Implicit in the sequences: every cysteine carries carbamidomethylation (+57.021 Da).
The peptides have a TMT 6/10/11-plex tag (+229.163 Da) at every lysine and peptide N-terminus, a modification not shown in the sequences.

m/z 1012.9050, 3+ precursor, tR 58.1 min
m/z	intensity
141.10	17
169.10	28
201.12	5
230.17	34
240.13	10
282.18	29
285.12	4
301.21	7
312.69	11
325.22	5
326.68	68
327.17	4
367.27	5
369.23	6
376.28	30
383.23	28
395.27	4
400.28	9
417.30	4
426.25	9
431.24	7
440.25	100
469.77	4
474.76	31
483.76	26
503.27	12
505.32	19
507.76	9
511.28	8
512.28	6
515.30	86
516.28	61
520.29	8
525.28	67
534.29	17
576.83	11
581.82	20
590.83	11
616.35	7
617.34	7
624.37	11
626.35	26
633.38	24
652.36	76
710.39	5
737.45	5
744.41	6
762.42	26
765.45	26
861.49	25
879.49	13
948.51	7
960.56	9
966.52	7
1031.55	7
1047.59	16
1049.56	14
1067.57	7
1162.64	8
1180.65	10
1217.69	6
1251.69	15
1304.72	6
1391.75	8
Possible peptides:
1. AVDHINSTIAPALISSGLSVVEQEK, high, 99%
Mods: only the fixed ones
Formula: C128[13C]8H228N32[15N]2O43
Theoretical neutral mass: 3035.6909 Da
Precursor mass error: +0.8 ppm
Protein match: Gamma-enolase (Eno2, P07323)
Position in protein: 65-89
Measured neutral mass: 3035.693 Da
Stretches of unproven order: P11-A12, G17-L18
Fragment matches:
141.10	17	int(AP-CO)
169.10	28	int(AP)
201.12	5	int(IS)
230.17	34	whole tag
240.13	10	int(APA)
282.18	29	int(IAP)
285.12	4	unassigned
301.21	7	b1
312.69	11	unassigned
325.22	5	unassigned
326.68	68	b4^2+
327.17	4	unassigned
367.27	5	unassigned
369.23	6	unassigned
376.28	30	y1
383.23	28	b5^2+
395.27	4	int(PALI)
400.28	9	b2
417.30	4	unassigned
426.25	9	unassigned
431.24	7	y5^2+
440.25	100	b6^2+
469.77	4	unassigned
474.76	31	b7-H2O^2+
483.76	26	b7^2+
503.27	12	unassigned
505.32	19	y2
507.76	9	unassigned
511.28	8	unassigned
512.28	6	unassigned
515.30	86	b3
516.28	61	unassigned
520.29	8	unassigned
525.28	67	b8-H2O^2+
534.29	17	b8^2+
576.83	11	unassigned
581.82	20	b9-H2O^2+
590.83	11	b9^2+
616.35	7	y3-NH3
617.34	7	b10-H2O^2+
624.37	11	a4
626.35	26	b10^2+
633.38	24	y3
652.36	76	b4
710.39	5	b12^2+
737.45	5	a5
744.41	6	y4-H2O
762.42	26	y4
765.45	26	b5
861.49	25	y5
879.49	13	b6
948.51	7	b7-H2O
960.56	9	y6
966.52	7	b7
1031.55	7	unassigned
1047.59	16	y7
1049.56	14	b8-H2O
1067.57	7	b8
1162.64	8	b9-H2O
1180.65	10	b9
1217.69	6	y9
1251.69	15	b10
1304.72	6	y10
1391.75	8	y11

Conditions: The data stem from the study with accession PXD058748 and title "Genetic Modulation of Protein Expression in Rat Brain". Species: Rattus norvegicus. Sample details: material: whole brain. The digestion used trypsin. Setup: Orbitrap Fusion, HCD.